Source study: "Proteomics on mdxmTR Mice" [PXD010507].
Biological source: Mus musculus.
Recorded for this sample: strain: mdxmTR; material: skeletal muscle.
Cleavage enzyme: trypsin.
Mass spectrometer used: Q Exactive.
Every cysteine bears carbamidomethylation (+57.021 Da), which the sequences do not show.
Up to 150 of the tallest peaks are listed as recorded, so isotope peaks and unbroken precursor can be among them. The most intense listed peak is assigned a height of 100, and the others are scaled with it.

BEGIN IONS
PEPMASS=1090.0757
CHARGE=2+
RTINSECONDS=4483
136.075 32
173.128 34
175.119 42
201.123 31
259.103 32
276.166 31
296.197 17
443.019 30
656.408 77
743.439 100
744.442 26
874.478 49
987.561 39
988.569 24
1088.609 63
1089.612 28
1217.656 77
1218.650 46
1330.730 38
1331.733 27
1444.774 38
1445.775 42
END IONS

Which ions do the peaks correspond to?
136.075 → imm. Y
173.128 → a2
175.119 → y1
201.123 → b2
259.103 → internal-SGN
276.166 → y2
296.197 → b3-H2O
656.408 → y6
743.439 → y7
744.442 → y7 isotope
874.478 → y8
987.561 → y9
988.569 → y9 isotope
1217.656 → y11
1218.650 → y11 isotope
1330.730 → y12
1331.733 → y12 isotope
1444.774 → y13
1445.775 → y13 isotope

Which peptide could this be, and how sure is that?
LSISGNYNLETLMSPLGITR (confident, 99%)

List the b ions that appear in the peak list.
b2.

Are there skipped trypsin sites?
No missed sites.

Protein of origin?
Alpha-1-antitrypsin 1-5 (Serpina1e, Q00898), residues 309 to 328.